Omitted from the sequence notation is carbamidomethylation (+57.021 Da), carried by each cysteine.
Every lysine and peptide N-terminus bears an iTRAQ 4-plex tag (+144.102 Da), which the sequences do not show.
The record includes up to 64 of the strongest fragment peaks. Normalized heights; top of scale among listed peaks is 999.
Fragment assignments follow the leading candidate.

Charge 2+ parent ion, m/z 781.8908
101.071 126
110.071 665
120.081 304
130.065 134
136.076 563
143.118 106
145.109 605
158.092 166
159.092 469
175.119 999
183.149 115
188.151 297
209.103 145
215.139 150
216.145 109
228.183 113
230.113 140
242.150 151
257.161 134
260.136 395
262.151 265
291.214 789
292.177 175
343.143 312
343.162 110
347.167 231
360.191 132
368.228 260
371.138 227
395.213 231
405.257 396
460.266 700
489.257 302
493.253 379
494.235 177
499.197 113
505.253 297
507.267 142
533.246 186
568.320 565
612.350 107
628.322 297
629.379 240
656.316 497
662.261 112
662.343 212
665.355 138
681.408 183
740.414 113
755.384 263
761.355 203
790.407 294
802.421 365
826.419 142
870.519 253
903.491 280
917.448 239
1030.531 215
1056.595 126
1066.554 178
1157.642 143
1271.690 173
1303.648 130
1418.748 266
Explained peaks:
- whole tag, 145.11
- y(1)-NH3, 158.09
- Imm-W, 159.09
- y(1), 175.12
- y(2)-NH3, 257.16
- b(1), 260.14
- int(LDN), 343.16
- b(2), 347.17
- y(3), 460.27
- a(3), 505.25
- b(3), 533.25
- b(4)-H2O, 628.32
- b(5), 761.36
- y(6), 802.42
- y(7), 917.45
- y(8), 1030.53
- y(10), 1303.65
Candidate sequences:
#1 DSWLDNIDWVR | 99%
PTMs: only the fixed ones | Calculated monoisotopic mass: 1561.7647 Da | Error: +1.5 ppm | Bond coverage: 7 of 10 | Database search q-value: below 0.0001 | Protein match: CD2 antigen cytoplasmic tail-binding protein 2 (Cd2bp2, Q9CWK3) | Species: Mus musculus | Neutral mass: 1561.767 Da

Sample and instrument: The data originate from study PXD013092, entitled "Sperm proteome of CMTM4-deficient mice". Sample species: Mus musculus. Conditions of this sample: material: sperm; itraq mix: Cmtm4 knockout and wild type. Proteins were proteolysed with trypsin. Instrument: Q Exactive.